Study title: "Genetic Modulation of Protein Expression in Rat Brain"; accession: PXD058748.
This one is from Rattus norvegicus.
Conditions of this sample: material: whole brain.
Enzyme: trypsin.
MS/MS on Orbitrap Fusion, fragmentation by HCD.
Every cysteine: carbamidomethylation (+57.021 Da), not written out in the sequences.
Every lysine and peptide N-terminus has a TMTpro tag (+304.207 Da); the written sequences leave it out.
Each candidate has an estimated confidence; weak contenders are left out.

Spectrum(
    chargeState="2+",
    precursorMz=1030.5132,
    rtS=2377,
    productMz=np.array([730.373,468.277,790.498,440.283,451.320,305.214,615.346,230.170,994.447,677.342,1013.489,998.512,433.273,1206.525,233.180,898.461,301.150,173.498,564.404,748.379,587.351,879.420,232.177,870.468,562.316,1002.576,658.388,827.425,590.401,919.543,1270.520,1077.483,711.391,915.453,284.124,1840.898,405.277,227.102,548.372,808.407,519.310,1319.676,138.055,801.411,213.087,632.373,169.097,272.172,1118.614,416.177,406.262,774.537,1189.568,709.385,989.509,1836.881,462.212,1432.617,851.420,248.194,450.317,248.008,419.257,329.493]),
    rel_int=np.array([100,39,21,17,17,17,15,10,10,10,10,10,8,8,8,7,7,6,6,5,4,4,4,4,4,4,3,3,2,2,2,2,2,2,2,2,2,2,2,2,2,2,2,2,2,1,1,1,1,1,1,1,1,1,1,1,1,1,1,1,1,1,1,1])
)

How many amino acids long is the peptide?
12 residues in total.

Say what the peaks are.
227.10 EP internal; 305.21 tag ion; 405.28 a1; 433.27 b1; 451.32 y1; 562.32 b2; 564.40 y2; 677.34 b3; 730.37 b4-H2O; 748.38 b4; 790.50 y4; 851.42 a5; 879.42 b5; 919.54 y5; 994.45 b6; 998.51 prec-CH4SO^2; 1002.58 y6-CH4SO; 1077.48 b7-CH4SO; 1206.53 b8-CH4SO; 1270.52 b8; 1319.68 y9-CH4SO; 1432.62 b10-CH4SO

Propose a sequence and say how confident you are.
QEDAMDM(+15.99)EPEIK
Confidence: 99%
Alternatives: none

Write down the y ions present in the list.
y1, y2, y4 and y5.

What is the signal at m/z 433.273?
The signal at m/z 433.273 is annotated b1: the first residue (Q), charge 1+.

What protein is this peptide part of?
Constitutive coactivator of peroxisome proliferator-activated receptor gamma (Fam120b, A0A0G2K8J8), residues 432 to 443 (other genes whose proteins hold it: 1).

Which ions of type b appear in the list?
b1, b2, b3, b4, b5, b6 and b8.